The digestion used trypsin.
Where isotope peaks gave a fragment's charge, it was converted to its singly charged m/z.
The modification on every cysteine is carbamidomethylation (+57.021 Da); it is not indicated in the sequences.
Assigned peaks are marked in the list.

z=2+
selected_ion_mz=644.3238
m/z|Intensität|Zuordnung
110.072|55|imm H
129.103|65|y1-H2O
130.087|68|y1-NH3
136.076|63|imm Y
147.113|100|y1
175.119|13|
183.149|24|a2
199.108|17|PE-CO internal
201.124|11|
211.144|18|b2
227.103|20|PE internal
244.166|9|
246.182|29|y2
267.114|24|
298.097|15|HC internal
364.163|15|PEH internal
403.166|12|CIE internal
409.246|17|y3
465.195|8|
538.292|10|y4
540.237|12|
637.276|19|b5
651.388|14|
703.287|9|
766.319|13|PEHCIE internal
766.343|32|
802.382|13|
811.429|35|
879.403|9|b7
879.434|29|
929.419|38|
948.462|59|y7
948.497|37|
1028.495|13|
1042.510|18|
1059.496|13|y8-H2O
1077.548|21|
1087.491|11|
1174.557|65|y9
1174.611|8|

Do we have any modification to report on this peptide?
Modifications to report: none.

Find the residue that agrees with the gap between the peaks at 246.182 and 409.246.
The distance between the peaks is 163.064, which fits the residue mass of tyrosine (Y), 163.063.

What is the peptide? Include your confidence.
LPEHCIEYVK
Probability: 0.99
Runners-up: none

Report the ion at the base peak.
That's y1 at m/z 147.113, in other words the last residue (K), charge 1+.